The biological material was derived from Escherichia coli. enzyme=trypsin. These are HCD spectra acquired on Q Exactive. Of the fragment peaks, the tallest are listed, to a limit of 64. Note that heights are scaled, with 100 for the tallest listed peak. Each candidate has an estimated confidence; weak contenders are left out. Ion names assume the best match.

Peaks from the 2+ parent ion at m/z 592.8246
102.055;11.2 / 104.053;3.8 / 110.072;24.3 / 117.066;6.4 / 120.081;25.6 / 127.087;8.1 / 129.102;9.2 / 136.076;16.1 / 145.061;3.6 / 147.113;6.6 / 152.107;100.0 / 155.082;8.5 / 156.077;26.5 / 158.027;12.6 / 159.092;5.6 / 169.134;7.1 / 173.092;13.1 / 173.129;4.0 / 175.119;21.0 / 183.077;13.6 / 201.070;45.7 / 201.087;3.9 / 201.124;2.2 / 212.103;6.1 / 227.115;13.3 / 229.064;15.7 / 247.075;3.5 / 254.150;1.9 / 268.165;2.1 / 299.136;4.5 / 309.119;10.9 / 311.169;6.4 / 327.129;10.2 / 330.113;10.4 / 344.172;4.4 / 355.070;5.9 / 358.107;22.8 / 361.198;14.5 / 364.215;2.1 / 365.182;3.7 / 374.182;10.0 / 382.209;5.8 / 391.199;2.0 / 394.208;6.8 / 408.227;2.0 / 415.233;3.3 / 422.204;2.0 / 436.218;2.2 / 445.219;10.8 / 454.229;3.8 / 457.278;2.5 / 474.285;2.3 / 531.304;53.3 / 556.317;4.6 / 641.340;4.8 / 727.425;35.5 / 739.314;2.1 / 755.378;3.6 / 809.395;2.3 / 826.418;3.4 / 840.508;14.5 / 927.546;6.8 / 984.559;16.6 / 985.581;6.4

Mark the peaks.
175.119 y1, 361.198 y2, 474.285 y3, 531.304 y4, 727.425 y5, 364.215 y5^2+, 840.508 y6, 927.546 y7, 984.559 y8, 201.087 b2, 344.172 y2-17, 183.077 b2-18, 327.129 b4-18, 102.055 a1, 173.092 a2, 159.092 W immonium

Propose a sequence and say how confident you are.
* EAGSLK(cr)GLWR | 99%

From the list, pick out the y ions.
y1, y2, y3, y4, y5, y6, y7 and y8.